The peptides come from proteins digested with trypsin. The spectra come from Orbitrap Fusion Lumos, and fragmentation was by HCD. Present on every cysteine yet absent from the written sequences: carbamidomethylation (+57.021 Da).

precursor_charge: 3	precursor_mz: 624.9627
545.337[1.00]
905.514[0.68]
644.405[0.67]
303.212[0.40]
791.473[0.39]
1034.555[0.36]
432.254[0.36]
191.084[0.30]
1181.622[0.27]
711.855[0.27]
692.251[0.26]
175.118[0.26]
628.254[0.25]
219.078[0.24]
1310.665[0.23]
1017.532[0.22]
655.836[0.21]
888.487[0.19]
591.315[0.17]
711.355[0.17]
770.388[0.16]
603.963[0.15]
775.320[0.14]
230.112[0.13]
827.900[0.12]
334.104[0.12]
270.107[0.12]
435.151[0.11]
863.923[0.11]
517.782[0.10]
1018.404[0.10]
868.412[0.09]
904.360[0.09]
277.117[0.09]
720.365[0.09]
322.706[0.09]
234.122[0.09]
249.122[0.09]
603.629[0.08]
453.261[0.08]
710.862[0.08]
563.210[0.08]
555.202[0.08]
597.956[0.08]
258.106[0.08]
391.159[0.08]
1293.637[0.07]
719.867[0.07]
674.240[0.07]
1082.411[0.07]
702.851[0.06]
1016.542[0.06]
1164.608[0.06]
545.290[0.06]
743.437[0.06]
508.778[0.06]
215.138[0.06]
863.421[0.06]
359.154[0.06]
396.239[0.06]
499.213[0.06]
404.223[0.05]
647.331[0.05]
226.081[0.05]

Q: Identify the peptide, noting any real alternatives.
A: M[Oxidation]ADTQEFENFVLEKR
Confidence: high

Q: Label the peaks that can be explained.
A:
y1: 175.118
y2: 303.212
y3: 432.254
y4: 545.337
y5: 644.405
y5^2: 322.706
y6: 791.473
y6^2: 396.239
y7: 905.514
y7^2: 453.261
y8: 1034.555
y8^2: 517.782
y9: 1181.622
y9^2: 591.315
y10: 1310.665
y10^2: 655.836
y11^2: 719.867
y12^2: 770.388
y13^2: 827.900
y14^2: 863.421
b2: 219.078
b3: 334.104
b4: 435.151
b5: 563.210
b6: 692.251
b9: 1082.411
y7-NH3: 888.487
y8-H2O: 1016.542
y8-NH3: 1017.532
y8-H2O^2: 508.778
y10-NH3: 1293.637
y11-H2O^2: 710.862
y11-NH3^2: 711.355
b3-CH4SO: 270.107
b5-CH4SO: 499.213
b6-CH4SO: 628.254
b6-H2O: 674.240
b7-CH4SO: 775.320
b8-CH4SO: 904.360
b9-CH4SO: 1018.404
a2: 191.084
parent-CH4SO^3: 603.629
internal-TQ: 230.112
internal-EF-CO: 249.122
internal-QE: 258.106
internal-EF: 277.117
internal-TQE: 359.154
internal-FEN: 391.159
parent-CH4SO^3 M+1: 603.963
y11-NH3^2 M+1: 711.855
y11^2 M+1: 720.365
y14^2 M+1: 863.923

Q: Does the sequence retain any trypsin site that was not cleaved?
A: Missed cleavage count: 1; located after K14.

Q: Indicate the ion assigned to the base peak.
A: The signal at m/z 545.337 is annotated y4: the last 4 residues (LEKR), charge 1+.

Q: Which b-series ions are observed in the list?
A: b2, b3, b4, b5, b6 and b9.